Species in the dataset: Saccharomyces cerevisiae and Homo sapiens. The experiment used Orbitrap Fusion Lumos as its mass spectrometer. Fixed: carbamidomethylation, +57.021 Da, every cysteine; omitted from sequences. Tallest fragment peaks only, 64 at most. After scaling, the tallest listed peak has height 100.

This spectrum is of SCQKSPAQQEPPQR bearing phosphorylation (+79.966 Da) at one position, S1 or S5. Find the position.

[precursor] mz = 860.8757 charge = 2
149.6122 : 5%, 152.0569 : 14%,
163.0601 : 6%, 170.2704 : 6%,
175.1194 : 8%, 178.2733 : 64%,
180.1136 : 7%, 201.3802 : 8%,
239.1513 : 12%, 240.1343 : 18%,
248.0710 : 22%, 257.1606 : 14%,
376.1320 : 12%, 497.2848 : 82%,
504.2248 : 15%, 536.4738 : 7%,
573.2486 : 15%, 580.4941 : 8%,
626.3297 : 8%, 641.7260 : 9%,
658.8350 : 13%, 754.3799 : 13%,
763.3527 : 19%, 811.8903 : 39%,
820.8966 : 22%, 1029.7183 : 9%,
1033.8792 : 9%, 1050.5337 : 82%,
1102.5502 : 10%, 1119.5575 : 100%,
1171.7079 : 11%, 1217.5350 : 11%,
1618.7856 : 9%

The answer is S5, corresponding to SCQKS[Phospho]PAQQEPPQR. Checked against b2 at 248.0710, b3 at 376.1320 and b4 at 504.2248: S5 fits, no fit for S1.

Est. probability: 99%
What each peak is: y1 (175.1194), b2 (248.0710), internal QK (257.1606), b3 (376.1320), y4 (497.2848), b4 (504.2248), b5-H3PO4 (573.2486), y5 (626.3297), y6 (754.3799), prec-H3PO4 2+ (811.8903), y9 (1050.5337), y10-H3PO4 (1119.5575), y10 (1217.5350)